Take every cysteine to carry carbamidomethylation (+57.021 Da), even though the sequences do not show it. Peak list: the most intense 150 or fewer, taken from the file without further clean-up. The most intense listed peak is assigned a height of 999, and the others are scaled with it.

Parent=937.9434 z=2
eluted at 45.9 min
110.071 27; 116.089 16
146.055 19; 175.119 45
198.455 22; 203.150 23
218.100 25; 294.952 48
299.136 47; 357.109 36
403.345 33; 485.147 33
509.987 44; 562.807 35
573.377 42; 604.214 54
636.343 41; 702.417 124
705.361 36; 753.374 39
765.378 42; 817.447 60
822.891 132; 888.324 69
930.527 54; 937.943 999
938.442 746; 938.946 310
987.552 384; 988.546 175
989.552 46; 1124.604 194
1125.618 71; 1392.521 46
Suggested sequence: TEDEEFHGLDEATLLR
Confidence: confident, 99%
Modifications: none | Formula: C80H123N21O31 | Calculated monoisotopic mass: 1873.8694 Da | Precursor mass error: +1.5 ppm | Protein: Vacuolar protein-sorting-associated protein 25 (VPS25, Q9BRG1) | Organism: Homo sapiens | Neutral mass: 1873.872 Da | Stretches of unproven order: T1-E2, A12-L15
Peaks accounted for: 110.071 -> imm(H), 175.119 -> y1, 562.807 -> y10^2, 573.377 -> y5, 604.214 -> b5, 636.343 -> y11^2, 702.417 -> y6, 765.378 -> y13^2, 817.447 -> y7, 822.891 -> y14^2, 888.324 -> b7, 930.527 -> y8, 937.943 -> prec^2, 938.442 -> prec^2 iso1, 938.946 -> prec^2 iso2, 987.552 -> y9, 1124.604 -> y10

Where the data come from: Sample species: Homo sapiens. Ion dissociation was performed by HCD.